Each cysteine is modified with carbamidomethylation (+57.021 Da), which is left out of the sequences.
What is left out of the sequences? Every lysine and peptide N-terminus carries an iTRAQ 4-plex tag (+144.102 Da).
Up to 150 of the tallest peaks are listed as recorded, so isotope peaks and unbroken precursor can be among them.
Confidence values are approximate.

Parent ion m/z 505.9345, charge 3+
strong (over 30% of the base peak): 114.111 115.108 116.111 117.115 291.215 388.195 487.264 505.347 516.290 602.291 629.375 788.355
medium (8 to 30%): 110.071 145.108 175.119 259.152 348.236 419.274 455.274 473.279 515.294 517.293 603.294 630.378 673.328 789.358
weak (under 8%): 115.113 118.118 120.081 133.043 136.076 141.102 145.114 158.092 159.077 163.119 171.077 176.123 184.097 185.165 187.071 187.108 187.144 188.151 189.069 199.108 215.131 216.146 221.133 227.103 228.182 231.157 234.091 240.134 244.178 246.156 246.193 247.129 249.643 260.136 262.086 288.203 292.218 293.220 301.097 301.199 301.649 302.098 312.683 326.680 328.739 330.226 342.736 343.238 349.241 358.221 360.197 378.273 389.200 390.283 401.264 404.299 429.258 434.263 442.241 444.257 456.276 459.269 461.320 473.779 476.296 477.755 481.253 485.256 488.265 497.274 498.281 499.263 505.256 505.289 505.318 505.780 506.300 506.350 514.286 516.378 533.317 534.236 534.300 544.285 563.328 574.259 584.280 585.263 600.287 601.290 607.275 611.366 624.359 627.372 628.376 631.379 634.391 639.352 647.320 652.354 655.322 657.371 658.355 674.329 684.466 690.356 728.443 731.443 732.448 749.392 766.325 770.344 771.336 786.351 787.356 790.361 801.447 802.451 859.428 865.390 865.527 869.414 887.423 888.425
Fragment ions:
mz,ion
291.215,y(1) +K
348.236,y(2) +G
419.274,y(3) +A
516.290,y(4) +N(-nh3)
629.375,y(5) +I
728.443,y(6) +V
259.152,b(1) +N
388.195,b(2) +E
487.264,b(3) +V
602.291,b(4) +D
673.328,b(5) +A
788.355,b(6) +D
887.423,b(7) +V
330.226,y(2)-H2O
401.264,y(3)-H2O
498.281,y(4)-H2O
499.263,y(4)-NH3
584.280,b(4)-H2O
585.263,b(4)-NH3
655.322,b(5)-H2O
770.344,b(6)-H2O
771.336,b(6)-NH3
869.414,b(7)-H2O
231.157,a(1)
360.197,a(2)
459.269,a(3)
859.428,a(7)
159.077,int(DA-CO)
187.071,int(DA)
302.098,int(DAD)
145.108,cleaved tag
114.111,reporter ion
115.108,reporter ion
115.113,reporter ion
116.111,reporter ion
117.115,reporter ion
118.118,reporter ion 13C
292.218,y(1) 13C
293.220,y(1) 13C2
349.241,y(2) 13C
389.200,b(2) 13C
488.265,b(3) 13C
517.293,y(4) 13C
603.294,b(4) 13C
630.378,y(5) 13C
631.379,y(5) 13C2
674.329,b(5) 13C
789.358,b(6) 13C
790.361,b(6) 13C2
888.425,b(7) 13C
Best match: NEVDADVIN(-nh3)AGK - 75%
Observed mass: 1514.782 Da

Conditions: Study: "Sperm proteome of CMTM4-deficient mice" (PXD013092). In terms of species, the sample is from Mus musculus. Sample details: material: sperm; itraq mix: Cmtm4 knockout and wild type. Digestion was done with trypsin. Data acquired on Q Exactive.